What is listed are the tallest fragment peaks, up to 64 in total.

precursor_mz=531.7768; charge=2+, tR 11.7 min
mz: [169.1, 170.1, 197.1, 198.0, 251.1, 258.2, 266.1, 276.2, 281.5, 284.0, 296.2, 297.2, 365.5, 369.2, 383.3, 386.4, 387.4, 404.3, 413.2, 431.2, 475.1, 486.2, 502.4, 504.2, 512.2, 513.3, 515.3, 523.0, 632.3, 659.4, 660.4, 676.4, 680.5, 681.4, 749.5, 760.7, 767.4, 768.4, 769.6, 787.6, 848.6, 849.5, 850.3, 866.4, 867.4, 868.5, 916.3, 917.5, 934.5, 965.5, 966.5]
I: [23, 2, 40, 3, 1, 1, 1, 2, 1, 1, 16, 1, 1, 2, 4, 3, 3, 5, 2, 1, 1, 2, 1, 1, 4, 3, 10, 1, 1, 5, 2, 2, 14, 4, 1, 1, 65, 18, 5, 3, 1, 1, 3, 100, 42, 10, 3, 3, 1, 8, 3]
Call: PVVSFEQEK
Conf.: 99%
Intensity explained: 86% | Protein: Caprin family member 2 (Caprin2, A0ABK0M449) | Protein's organism: Rattus norvegicus | Order taken from the database: F5-E6
Fragment matches: a2 169.1 | b2 197.1 | y2 276.2 | b3 296.2 | b4 383.3 | y3-H2O 386.4 | y3-NH3 387.4 | y3 404.3 | b5-H2O 512.2 | y4-H2O 515.3 | b6 659.4 | b6 13C 660.4 | y5 680.5 | y5 13C 681.4 | y6 767.4 | y6 13C 768.4 | b7 787.6 | y7 866.4 | y7 13C 867.4 | b8 916.3 | y8 965.5 | y8 13C 966.5

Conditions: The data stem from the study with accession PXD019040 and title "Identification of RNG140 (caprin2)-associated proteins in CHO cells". Material from Rattus norvegicus was analysed. Sample details: strain: CHO; material: cells; genotype: stable expression of RNG140-GFP; treatment: anti-GFP immunoprecipitation; extract: immunoprecipitate, in-gel trypsin digest. Proteolysis was carried out with trypsin. MS/MS acquired on LTQ Orbitrap Elite. MS2 resolution: low (0.5 m/z tolerance).